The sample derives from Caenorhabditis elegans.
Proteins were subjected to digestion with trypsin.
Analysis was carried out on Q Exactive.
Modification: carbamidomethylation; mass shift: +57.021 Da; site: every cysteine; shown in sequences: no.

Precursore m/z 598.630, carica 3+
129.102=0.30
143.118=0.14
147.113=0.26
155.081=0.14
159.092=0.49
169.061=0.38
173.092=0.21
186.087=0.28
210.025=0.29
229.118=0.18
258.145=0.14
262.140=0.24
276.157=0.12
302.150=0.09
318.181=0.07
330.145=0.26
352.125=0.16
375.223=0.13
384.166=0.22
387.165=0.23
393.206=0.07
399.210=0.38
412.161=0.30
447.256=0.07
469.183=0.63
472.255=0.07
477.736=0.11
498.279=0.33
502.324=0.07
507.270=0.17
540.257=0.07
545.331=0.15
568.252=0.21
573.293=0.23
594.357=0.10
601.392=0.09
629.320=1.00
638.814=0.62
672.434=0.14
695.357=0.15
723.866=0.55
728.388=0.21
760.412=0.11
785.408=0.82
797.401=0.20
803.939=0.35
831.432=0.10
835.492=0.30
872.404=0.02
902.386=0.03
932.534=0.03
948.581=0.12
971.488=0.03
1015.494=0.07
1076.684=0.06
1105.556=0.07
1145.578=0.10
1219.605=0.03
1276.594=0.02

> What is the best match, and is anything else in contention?
EAFGIMDQNKDGIIDK (secure, 99%)

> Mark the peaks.
147.113 -> y1 +K; 262.140 -> y2 +D; 375.223 -> y3 +I; 545.331 -> y5 +GI; 1145.578 -> y10; 573.293 -> y10^2; 638.814 -> y11^2 +M; 695.357 -> y12^2 +I; 723.866 -> y13^2 +G; 797.401 -> y14^2 +F; 129.102 -> y1-H2O; 507.270 -> y9-NH3^2; 330.145 -> b3-H2O; 387.165 -> b4-H2O; 173.092 -> a2; 318.181 -> internal FGI
Probable co-eluting peptide: GQSEADQKIYAVIIEK (3+, m/z 597.99): 186.087 -> b2; 276.157 -> y2; 502.324 -> y4; 601.392 -> y5; 672.434 -> y6; 835.492 -> y7; 948.581 -> y8